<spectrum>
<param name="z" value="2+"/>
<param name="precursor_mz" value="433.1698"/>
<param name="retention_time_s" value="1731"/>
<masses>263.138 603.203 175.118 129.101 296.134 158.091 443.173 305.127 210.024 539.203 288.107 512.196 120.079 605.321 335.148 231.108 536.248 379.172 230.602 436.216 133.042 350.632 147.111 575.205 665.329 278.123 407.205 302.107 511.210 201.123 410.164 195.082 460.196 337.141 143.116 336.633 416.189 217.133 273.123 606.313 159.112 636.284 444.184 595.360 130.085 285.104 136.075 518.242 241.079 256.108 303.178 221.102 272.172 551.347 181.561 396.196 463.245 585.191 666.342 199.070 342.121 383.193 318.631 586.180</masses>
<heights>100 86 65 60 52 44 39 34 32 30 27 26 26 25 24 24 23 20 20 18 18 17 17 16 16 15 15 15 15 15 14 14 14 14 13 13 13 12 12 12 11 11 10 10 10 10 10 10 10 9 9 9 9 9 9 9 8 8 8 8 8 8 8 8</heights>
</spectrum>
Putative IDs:
1) TGHM[+15.9949]C[+57.0215]PF - 90%
Mods: oxidation on M4 and carbamidomethylation on C5; Formula: C36H52N10O11S2; Calculated mass: 864.3258 Da; Error: -0.9 ppm; Share of listed intensity explained: 33%; Bond coverage: 4 of 6; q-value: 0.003; Protein match: Mucin-5AC (MUC5AC, P98088); Location: 5208-5214; Species: Homo sapiens; Neutral mass: 864.325 Da; Order not fixed by the main ion series: T1-H3
Interpreted peaks: 120.079 imm. F | 263.138 y2 | 278.123 b3-H2O | 296.134 b3 | 302.107 b5++ | 350.632 b6++ | 379.172 b4-CH4SO | 443.173 b4 | 539.203 b5-CH4SO | 575.205 a5 | 585.191 b5-H2O | 603.203 b5

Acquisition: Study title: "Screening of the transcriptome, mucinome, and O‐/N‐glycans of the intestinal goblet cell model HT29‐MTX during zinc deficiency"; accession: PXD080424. Sample: Homo sapiens. Proteins were proteolysed with trypsin. Instrument used: Orbitrap Eclipse. Fragmentation used: HCD.